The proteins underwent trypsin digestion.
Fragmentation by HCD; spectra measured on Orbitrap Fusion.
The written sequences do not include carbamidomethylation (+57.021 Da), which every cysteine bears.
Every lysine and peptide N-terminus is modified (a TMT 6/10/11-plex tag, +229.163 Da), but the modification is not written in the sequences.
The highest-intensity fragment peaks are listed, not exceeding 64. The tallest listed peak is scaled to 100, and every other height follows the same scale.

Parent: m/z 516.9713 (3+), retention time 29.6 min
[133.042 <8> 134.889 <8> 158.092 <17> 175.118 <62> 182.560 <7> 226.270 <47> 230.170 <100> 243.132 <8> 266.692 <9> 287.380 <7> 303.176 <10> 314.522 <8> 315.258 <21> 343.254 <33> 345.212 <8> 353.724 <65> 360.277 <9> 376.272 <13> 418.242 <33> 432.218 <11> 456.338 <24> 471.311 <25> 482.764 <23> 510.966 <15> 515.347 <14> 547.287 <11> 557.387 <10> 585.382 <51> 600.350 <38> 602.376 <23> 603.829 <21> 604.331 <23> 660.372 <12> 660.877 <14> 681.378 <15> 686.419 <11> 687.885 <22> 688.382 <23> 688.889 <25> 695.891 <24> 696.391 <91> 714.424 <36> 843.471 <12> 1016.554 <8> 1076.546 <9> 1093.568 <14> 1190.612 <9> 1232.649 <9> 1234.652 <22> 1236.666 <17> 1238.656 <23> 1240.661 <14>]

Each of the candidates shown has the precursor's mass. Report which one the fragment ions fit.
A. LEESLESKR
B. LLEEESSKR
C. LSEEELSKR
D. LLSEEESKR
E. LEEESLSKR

Option: B; peptide: LLEEESSKR. Ion matches (b and y): 6 for A, 13 for B, 6 for C, 8 for D and 5 for E.

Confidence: confident, 99%
Peaks accounted for:
158.092: y1-NH3
175.118: y1
230.170: cleaved tag
243.132: int LE
266.692: y2++
315.258: a1
343.254: b1
345.212: y4-NH3++
353.724: y4++
418.242: y5++
456.338: b2
482.764: y6++
510.966: parent-H2O+++
515.347: y2-NH3
547.287: y7++
557.387: a3
585.382: b3
602.376: y3-NH3
603.829: y8++
604.331: y8++ 13C
714.424: b4
843.471: b5
1076.546: y7-NH3
1093.568: y7